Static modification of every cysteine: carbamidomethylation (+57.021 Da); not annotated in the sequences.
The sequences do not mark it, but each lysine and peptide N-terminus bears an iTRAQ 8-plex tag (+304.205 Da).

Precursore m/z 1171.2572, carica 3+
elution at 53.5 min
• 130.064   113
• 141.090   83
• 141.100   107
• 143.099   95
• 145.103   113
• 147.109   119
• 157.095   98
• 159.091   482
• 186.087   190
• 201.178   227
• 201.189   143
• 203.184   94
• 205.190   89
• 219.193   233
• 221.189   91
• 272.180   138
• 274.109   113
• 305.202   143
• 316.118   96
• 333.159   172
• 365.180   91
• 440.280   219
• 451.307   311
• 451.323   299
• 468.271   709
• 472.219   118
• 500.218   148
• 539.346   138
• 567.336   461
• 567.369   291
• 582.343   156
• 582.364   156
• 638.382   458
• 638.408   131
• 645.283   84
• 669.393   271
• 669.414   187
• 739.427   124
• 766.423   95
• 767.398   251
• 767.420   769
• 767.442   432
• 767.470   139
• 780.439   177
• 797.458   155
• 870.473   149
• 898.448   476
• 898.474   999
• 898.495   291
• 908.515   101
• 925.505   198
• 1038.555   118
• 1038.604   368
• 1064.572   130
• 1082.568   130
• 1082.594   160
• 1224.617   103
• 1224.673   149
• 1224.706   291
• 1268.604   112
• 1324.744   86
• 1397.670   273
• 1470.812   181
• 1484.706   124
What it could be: {"YVAEMPSWESSEGVGQFVWLQQSMK": "99%"}
PTMs: only the fixed ones
Formula: C145[13C]14H239N37[15N]2O46S2
Mass error: +2.4 ppm
Bond coverage: 17 of 24
Neutral mass: 3510.750 Da
Peak assignments: 451.323 y1+, 582.364 y2+, 669.393 y3+, 797.458 y4+, 925.505 y5+, 1038.604 y6+, 1224.673 y7+, 1470.812 y9+, 468.271 b1+, 567.336 b2+, 638.382 b3+, 767.420 b4+, 898.474 b5+, 1082.568 b7+, 1268.604 b8+, 1397.670 b9+, 1484.706 b10+, 440.280 a1+, 539.346 a2+, 739.427 a4+, 870.473 a5+, 186.087 internal-GQ, 333.159 internal-GQF, 500.218 internal-PSWE, 159.091 imm(W)

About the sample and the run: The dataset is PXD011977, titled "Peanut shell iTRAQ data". The sample material stems from Arachis hypogaea. Digestion enzyme: trypsin. The experiment used TripleTOF 5600 as its mass spectrometer.